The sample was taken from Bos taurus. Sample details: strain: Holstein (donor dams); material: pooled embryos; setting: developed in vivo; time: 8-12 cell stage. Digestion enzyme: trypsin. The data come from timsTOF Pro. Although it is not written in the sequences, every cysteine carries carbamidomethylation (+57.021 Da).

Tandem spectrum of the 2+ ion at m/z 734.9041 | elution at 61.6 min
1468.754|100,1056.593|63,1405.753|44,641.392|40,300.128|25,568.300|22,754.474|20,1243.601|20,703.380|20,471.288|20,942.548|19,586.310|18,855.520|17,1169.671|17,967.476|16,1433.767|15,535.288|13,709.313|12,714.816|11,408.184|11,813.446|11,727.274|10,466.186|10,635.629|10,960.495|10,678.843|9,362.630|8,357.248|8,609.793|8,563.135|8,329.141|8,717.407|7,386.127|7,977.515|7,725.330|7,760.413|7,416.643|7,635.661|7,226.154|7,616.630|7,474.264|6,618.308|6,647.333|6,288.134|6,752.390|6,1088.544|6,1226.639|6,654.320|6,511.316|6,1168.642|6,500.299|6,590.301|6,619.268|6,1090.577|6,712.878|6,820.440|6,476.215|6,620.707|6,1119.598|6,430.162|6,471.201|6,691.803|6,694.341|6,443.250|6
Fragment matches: y2-H2O 226.15, b3 300.13, y3 357.25, y4 471.29, y6 641.39, y7 754.47, y8 855.52, y9 942.55, y10 1056.59, y11 1169.67
Suggested sequence: GNQLNSTLGINLPK
Confidence: 0.99
Modified residues: none
Formula: C63H109N19O21
Precursor mass error: -7.4 ppm
Share of listed intensity explained: 29%
Cleavages seen: 8 of 13
Protein: Leucine-rich repeat-containing protein 23 (LRRC23, Q32KP2)
Protein positions: 187-200
Species: Bos taurus